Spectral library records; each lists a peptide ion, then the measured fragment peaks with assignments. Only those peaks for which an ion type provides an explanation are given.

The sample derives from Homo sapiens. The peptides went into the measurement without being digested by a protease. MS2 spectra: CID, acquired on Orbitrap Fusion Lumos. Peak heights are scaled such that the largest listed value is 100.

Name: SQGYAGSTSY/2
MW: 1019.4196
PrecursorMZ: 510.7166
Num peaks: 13
182.081 34 y1
269.113 11 y2
370.161 7 y3
408.189 8 a4
436.183 97 b4
457.193 27 y4
489.210 10 b5-H2O
564.241 9 b6
585.252 100 y6
651.271 7 b7
734.315 9 b8-H2O
752.319 12 b8
839.352 35 b9
How sure: near certain, 99%

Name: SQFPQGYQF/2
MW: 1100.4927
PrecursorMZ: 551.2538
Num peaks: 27
166.086 5 y1
199.071 1 b2-NH3
216.098 21 b2
276.134 13 y2-H2O
277.118 7 y2-NH3
292.129 1 YQ internal
294.145 20 y2
335.172 1 a3
349.150 9 QGY internal
363.166 57 b3
457.208 13 y3
460.220 5 b4
477.210 1 QGYQ internal
496.219 4 y4-H2O
514.230 39 y4
574.262 1 PQGYQ internal
588.278 55 b5
642.290 5 y5
645.298 14 b6
722.318 6 y6-NH3
739.341 100 y6
790.356 2 b7-H2O
791.344 3 b7-NH3
808.363 38 b7
886.411 3 y7
919.399 3 b8-NH3
936.422 39 b8
How sure: near certain, 99%

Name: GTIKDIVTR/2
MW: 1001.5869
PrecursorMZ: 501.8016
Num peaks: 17
175.119 2 y1
254.150 15 b3-H2O
276.166 7 y2
357.711 2 y6-NH3++
366.224 13 y6++
375.235 17 y3
382.245 7 b4-H2O
422.765 13 y7++
473.293 9 y8++
487.284 2 a5
488.319 43 y4
497.270 6 b5-H2O
515.282 8 b5
603.346 100 y5
610.355 5 b6-H2O
628.369 2 b6
731.441 52 y6
How sure: near certain, 99%

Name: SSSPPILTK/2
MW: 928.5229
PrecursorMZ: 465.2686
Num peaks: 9
147.076 1 a2
175.071 2 b2
244.094 3 b3-H2O
361.245 1 y3
369.231 100 y7-H2O++
378.236 13 y7++
571.379 2 y5
668.434 16 y6
755.466 15 y7
How sure: near certain, 98%

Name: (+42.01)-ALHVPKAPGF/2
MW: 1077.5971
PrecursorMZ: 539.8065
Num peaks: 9
320.160 30 y3
364.197 55 b3
391.196 8 y4
426.739 23 y8++
463.266 67 b4
616.345 100 y6
715.413 27 y7
741.443 17 b7-H2O
759.453 18 b7
How sure: near certain, 99%